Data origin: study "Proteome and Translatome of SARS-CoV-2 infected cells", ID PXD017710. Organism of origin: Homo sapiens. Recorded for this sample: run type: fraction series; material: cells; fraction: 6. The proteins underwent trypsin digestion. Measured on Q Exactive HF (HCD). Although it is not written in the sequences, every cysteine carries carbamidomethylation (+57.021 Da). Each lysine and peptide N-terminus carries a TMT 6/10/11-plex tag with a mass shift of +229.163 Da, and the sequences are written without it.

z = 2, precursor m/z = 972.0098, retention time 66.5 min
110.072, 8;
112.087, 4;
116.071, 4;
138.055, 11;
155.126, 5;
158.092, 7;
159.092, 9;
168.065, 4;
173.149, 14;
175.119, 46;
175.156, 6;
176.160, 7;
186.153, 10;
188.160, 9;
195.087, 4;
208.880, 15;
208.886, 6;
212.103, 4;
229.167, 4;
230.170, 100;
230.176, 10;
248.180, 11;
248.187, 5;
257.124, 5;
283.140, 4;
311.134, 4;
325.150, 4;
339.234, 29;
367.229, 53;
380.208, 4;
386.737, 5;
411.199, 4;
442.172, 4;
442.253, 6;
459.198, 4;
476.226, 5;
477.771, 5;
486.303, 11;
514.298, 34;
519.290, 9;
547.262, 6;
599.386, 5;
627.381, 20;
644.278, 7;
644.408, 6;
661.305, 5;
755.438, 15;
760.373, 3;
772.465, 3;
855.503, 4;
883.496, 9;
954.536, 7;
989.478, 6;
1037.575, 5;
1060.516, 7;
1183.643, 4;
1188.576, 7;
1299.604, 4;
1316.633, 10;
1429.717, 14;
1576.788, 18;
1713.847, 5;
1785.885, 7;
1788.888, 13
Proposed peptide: HFLQQATQVNAWDR
Probability: 0.99
Modifications: only the fixed ones
Elemental formula: C84[13C]4H132N25[15N]O24
Monoisotopic mass: 1942.0012 Da
Error: +2.0 ppm
Intensity explained: 70%
Cleavages seen: 11 of 13
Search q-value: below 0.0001
Species: Homo sapiens
Observed mass: 1942.005 Da
Peak identities: imm(H) at 110.072 | imm(R-NH3) at 112.087 | y1-NH3 at 158.092 | imm(W) at 159.092 | y1 at 175.119 | intact tag at 230.170 | int QQ at 257.124 | a1 at 339.234 | b1 at 367.229 | y3-NH3 at 459.198 | y3 at 476.226 | a2 at 486.303 | b2 at 514.298 | b7-H2O(2+) at 519.290 | y4 at 547.262 | a3 at 599.386 | b3 at 627.381 | y5-NH3 at 644.278 | y5 at 661.305 | b4 at 755.438 | y6 at 760.373 | a5 at 855.503 | b5 at 883.496 | b6 at 954.536 | y8 at 989.478 | b7-H2O at 1037.575 | y9 at 1060.516 | b8 at 1183.643 | y10 at 1188.576 | y11-NH3 at 1299.604 | y11 at 1316.633 | y12 at 1429.717 | y13 at 1576.788